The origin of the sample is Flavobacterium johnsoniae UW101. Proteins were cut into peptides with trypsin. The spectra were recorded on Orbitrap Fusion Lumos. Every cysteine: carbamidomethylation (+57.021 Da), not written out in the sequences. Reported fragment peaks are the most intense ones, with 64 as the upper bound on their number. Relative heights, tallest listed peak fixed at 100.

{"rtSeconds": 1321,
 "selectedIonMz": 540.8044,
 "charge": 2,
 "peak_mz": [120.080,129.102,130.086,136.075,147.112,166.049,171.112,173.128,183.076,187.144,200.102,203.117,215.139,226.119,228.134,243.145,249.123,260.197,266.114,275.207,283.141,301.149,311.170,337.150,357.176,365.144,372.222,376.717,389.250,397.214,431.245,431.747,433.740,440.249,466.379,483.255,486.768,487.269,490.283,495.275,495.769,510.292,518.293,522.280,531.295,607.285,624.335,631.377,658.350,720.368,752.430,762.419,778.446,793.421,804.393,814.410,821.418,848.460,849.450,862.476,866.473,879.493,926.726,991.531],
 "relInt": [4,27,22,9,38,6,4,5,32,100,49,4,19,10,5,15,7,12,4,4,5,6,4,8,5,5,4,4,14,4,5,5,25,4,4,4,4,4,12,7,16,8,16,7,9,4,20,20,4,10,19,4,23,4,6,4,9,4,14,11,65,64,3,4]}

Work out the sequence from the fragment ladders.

Precursor m/z = 540.8044, charge = 2+, neutral mass = 1079.594 Da.

From the C-terminus, the y series, with water plus one proton (19.018) as its origin:
y1 147.112: +128.094 = K
y2 260.197: +113.085 = L/I
y4 510.292: +250.095 = maybe S + Y; order not shown
y5 624.335: +114.043 = N
y6 752.430: +128.095 = K
y7 866.473: +114.043 = N
Interval from the last y ion to the full peptide (MH+): 214.13 = maybe L/I + T; order not shown

b series, reading in from the N-terminus, initial value a proton (1.007):
b2 215.139: +214.132 = maybe L/I + T; order not shown
b 658.350: +443.211 = an unresolved gap
b 821.418: +163.068 = Y
How far from the last b ion to MH+ minus water? 241.17 = maybe K + L/I; order not shown

Joining the ladders at b 658.350 and y 510.292: 87.03 = S

What the steps support is {214.132}NKNSYLK; they leave the rest open. Any L could be I.

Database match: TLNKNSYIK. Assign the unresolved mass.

- TL: calculated 214.132, observed 214.132
The whole peptide comes to 1079.598 Da, against 1079.594 measured.

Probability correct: 99%
Fragment matches:
- 129.102: y1-H2O
- 130.086: y1-NH3
- 136.075: immonium Y
- 147.112: y1
- 187.144: a2
- 215.139: b2
- 228.134: int LN
- 243.145: int NK
- 260.197: y2
- 311.170: b3-H2O
- 365.144: int NSY
- 376.717: y6(2+)
- 433.740: y7(2+)
- 440.249: b4-NH3
- 490.283: y8(2+)
- 510.292: y4
- 624.335: y5
- 658.350: b6
- 752.430: y6
- 793.421: a7
- 804.393: b7-NH3
- 821.418: b7
- 848.460: y7-H2O
- 849.450: y7-NH3
- 866.473: y7
Probable second peptide in the scan: AQTFLENKK, charge 2, m/z 539.80; its peaks: b2 200.102, y2 275.207, b3 301.149, y3 389.250, y4 518.293, y5 631.377, y6 778.446, y7 879.493